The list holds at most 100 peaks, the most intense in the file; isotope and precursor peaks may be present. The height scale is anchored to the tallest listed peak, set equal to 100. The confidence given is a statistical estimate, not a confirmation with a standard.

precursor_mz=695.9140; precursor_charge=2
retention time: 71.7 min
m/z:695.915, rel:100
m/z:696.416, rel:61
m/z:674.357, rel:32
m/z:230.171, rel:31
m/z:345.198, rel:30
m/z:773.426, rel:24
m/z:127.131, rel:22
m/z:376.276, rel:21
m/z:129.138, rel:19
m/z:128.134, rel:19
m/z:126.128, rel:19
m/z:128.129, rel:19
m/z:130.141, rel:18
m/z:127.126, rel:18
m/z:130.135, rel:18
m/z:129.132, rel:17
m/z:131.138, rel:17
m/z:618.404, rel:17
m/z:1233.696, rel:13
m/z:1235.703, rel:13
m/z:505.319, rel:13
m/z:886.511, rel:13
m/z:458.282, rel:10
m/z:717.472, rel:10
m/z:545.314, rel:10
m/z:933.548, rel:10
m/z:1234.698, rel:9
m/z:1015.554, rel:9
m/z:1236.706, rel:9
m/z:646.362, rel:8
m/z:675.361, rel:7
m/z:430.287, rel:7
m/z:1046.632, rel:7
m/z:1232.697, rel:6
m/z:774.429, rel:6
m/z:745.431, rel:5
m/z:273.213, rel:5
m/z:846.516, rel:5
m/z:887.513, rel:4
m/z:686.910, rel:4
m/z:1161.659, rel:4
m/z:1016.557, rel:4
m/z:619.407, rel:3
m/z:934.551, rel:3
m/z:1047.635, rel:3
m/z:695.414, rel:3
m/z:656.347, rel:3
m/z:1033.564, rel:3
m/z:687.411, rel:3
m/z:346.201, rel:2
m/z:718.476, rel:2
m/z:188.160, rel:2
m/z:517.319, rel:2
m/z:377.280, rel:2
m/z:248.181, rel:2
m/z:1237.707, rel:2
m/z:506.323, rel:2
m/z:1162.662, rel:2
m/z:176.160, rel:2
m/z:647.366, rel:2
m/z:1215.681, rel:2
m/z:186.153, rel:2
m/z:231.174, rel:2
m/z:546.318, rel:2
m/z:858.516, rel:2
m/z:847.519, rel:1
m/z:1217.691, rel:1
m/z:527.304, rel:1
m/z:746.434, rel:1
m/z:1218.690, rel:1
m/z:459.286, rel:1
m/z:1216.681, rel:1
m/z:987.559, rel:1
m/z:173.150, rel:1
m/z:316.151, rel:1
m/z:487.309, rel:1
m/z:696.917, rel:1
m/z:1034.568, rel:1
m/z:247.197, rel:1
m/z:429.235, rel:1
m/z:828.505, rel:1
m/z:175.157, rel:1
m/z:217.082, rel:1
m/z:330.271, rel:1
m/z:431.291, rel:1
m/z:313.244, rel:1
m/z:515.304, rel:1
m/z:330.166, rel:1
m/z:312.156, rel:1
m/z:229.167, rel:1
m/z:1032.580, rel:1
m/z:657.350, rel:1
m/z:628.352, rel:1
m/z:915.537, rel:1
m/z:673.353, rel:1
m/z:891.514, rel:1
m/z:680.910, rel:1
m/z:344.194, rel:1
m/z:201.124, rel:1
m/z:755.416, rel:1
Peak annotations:
376.276: y(1) +K[TMT6plex]
505.319: y(2) +E
618.404: y(3) +L
717.472: y(4) +V
846.516: y(5) +E
933.548: y(6) +S
1046.632: y(7) +L
345.198: b(1) +[TMT6plex]-D
458.282: b(2) +L
545.314: b(3) +S
674.357: b(4) +E
773.426: b(5) +V
886.511: b(6) +L
1015.554: b(7) +E
487.309: y(2)-H2O
828.505: y(5)-H2O
915.537: y(6)-H2O
515.304: y(7)-NH3++
527.304: b(3)-H2O
656.347: b(4)-H2O
755.416: b(5)-H2O
430.287: a(2)
517.319: a(3)
646.362: a(4)
745.431: a(5)
858.516: a(6)
987.559: a(7)
686.910: p-H2O++
695.915: p++
201.124: int(LS)
217.082: int(SE)
312.156: int(LSE-H2O)
316.151: int(SEV)
330.166: int(LSE)
429.235: int(LSEV)
230.171: cleaved tag
126.128: reporter
127.126: reporter
127.131: reporter
128.129: reporter
128.134: reporter
129.132: reporter
129.138: reporter
130.135: reporter
130.141: reporter
131.138: reporter
231.174: cleaved tag 13C
346.201: b(1) 13C
377.280: y(1) 13C
431.291: a(2) 13C
459.286: b(2) 13C
506.323: y(2) 13C
546.318: b(3) 13C
619.407: y(3) 13C
647.366: a(4) 13C
657.350: b(4)-H2O 13C
675.361: b(4) 13C
687.411: p-H2O++ 13C
696.416: p++ 13C
696.917: p++ 13C2
718.476: y(4) 13C
746.434: a(5) 13C
774.429: b(5) 13C
847.519: y(5) 13C
887.513: b(6) 13C
934.551: y(6) 13C
1016.557: b(7) 13C
1047.635: y(7) 13C
Leading candidate: [TMT6plex]-DLSEVLEK[TMT6plex]
Estimated probability: 99%
PTMs: a TMT 6/10/11-plex tag on the N-terminus and a TMT 6/10/11-plex tag on K8 | Chemical formula: C56[13C]8H109N11[15N]2O20 | Calculated mass: 1389.8121 Da | Backbone bonds with an ion: 7 of 7 | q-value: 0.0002 | Precursor neutral mass: 1389.813 Da | Order not shown by the fragments: none

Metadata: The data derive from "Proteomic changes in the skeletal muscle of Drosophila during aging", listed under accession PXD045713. Species sampled: Drosophila melanogaster. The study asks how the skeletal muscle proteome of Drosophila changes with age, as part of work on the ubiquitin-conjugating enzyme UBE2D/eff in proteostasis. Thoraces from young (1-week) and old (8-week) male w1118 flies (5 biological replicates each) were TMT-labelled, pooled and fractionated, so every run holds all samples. Sample details: run type: fraction series; strain: w1118; material: thorax (skeletal muscle), male; mixed conditions: age 1 week and 8 weeks; fraction: 15. The enzyme used for digestion was trypsin. Acquisition: HCD on Orbitrap Fusion.